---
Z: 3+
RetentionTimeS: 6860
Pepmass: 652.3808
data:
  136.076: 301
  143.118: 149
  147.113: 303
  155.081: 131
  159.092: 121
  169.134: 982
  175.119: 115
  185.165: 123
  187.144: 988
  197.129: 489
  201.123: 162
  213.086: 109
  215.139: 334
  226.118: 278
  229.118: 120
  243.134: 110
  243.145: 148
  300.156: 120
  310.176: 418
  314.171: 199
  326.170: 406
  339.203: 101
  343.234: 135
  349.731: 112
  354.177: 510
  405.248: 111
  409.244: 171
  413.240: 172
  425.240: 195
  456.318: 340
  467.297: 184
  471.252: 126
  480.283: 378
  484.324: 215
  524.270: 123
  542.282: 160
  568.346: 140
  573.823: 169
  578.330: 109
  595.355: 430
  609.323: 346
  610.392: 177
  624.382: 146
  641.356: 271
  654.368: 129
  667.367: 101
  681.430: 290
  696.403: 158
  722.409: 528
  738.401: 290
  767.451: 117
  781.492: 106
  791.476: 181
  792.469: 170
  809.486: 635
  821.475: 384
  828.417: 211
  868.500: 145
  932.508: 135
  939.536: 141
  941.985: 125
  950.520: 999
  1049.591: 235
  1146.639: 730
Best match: TLKLPGAQPVEVLEAVYK
Match confidence: firm, 99%
Alternatives: none found
PTMs: none
Elemental formula: C91H151N21O26
Precursor mass error: +3.4 ppm
Matched intensity: 69%
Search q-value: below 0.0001
Interpreted peaks:
147.11  y1
310.18  y2
409.24  y3
480.28  y4
609.32  y5
722.41  y6
821.48  y7
950.52  y8
1049.59  y9
1146.64  y10
573.82  y10++
215.14  b2
343.23  b3
456.32  b4
610.39  b6
681.43  b7
809.49  b8
405.25  b8++
932.51  y8-H2O
197.13  b2-H2O
791.48  b8-H2O
187.14  a2
781.49  a8
155.08  int PG
201.12  int VE-CO
226.12  int QP
229.12  int VE
243.13  int LE
300.16  int EAV
314.17  int LEA
326.17  int PVE
339.20  int LPGA
354.18  int PGAQ
413.24  int VLEA
425.24  int PVEV
667.37  int PVEVLE
136.08  immonium Y

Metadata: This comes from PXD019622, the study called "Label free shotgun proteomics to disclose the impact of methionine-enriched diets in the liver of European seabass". The sample is from Dicentrarchus labrax. Sample details: material: liver; time: 85 days of feeding. Protease used: trypsin. Recorded on Q Exactive.